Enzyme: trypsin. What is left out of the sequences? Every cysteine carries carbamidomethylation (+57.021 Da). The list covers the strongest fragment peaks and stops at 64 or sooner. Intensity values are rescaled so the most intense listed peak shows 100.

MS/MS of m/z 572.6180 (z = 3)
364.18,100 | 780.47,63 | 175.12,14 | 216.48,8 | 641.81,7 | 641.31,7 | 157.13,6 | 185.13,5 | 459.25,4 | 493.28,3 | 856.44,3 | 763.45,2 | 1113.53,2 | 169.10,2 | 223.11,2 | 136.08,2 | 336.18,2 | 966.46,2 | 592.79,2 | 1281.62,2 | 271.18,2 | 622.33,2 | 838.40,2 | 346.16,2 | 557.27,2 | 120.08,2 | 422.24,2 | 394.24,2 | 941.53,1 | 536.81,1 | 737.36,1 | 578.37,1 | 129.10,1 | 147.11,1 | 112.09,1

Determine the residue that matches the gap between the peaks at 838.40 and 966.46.
For a gap of 128.06, the match is glutamine (Q), with residue mass 128.06.

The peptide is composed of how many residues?
15 residues.

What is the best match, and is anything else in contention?
LASYPAFQTDGKFDR (99%)

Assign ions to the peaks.
175.12 -> y1 | 641.81 -> y11++ M+1 | 641.31 -> y11++ | 157.13 -> a2 | 185.13 -> b2 | 1113.53 -> y9 | 136.08 -> immonium Y | 966.46 -> y8 | 592.79 -> y10++ | 1281.62 -> y11 | 622.33 -> y5 | 838.40 -> y7 | 557.27 -> y9++ | 120.08 -> immonium F | 737.36 -> y6 | 112.09 -> immonium R-NH3

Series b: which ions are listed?
b2.

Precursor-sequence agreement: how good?
Theoretical m/z = 572.6178, thus error = +0.4 ppm.

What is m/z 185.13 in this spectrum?
m/z 185.13 corresponds to b2, i.e. the first 2 residues (LA), charge 1+.